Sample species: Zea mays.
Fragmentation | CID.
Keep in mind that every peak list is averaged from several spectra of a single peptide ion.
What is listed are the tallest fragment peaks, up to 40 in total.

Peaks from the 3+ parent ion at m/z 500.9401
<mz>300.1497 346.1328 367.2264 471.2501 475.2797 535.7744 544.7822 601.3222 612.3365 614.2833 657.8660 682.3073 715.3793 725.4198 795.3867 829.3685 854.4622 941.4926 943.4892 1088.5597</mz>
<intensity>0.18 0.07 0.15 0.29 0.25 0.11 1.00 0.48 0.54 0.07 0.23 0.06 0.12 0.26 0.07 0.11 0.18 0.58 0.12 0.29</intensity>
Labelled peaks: 475.2797 y4, 612.3365 y5, 725.4198 y6, 854.4622 y7, 941.4926 y8, 471.2501 y8^2, 1088.5597 y9, 544.7822 y9^2, 601.3222 y10^2, 657.8660 y11^2, 715.3793 y12^2, 300.1497 b3, 535.7744 y9-18^2
Candidates, best first:
1. ADLIFSEIHSQIK: near certain
PTMs: none; Cleavages seen: 9 of 12; Order not shown by the fragments: S10-K13